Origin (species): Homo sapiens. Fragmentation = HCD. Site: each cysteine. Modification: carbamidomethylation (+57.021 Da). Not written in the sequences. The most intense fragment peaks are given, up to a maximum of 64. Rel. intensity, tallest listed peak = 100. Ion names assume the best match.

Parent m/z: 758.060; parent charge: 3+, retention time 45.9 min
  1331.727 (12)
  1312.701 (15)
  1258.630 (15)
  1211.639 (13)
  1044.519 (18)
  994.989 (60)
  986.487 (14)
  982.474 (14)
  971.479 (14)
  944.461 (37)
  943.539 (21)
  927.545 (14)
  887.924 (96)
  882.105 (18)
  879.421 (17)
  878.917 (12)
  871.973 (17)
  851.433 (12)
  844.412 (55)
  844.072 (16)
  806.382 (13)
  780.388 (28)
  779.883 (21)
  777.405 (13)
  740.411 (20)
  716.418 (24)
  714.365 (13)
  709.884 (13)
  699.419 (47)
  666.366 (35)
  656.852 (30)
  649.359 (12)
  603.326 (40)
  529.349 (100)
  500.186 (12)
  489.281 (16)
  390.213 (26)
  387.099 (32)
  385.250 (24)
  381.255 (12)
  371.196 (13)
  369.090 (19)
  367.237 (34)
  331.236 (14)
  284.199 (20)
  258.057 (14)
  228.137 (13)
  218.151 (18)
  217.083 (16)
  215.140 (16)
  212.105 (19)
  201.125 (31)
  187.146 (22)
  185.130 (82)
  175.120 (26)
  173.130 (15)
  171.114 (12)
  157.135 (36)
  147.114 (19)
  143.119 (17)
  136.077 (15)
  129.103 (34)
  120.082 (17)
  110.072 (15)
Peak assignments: 147.114 = y1, 218.151 = y2, 331.236 = y3, 1211.639 = y11, 1312.701 = y12, 656.852 = y12^2+, 714.365 = y13^2+, 779.883 = y14^2+, 844.412 = y15^2+, 887.924 = y16^2+, 944.461 = y17^2+, 994.989 = y18^2+, 1044.519 = y19^2+, 185.130 = b2, 284.199 = b3, 385.250 = b4, 971.479 = b18^2+, 129.103 = y1-H2O, 201.125 = y2-NH3, 878.917 = y16-H2O^2+, 986.487 = y18-NH3^2+, 367.237 = b4-H2O, 157.135 = a2, 143.119 = internal-AV-CO, 171.114 = internal-AV, 187.146 = internal-TI-CO, 215.140 = internal-TI, 217.083 = internal-SE, 110.072 = imm H, 780.388 = y14^2+ isotope, 879.421 = y16-H2O^2+ isotope
Likeliest peptide: LAVTISEMDTGNDDKHTLLAK, 99%
Calculated monoisotopic mass: 2271.1417 Da | Order not fixed by the main ion series: L1-A2, G11-L18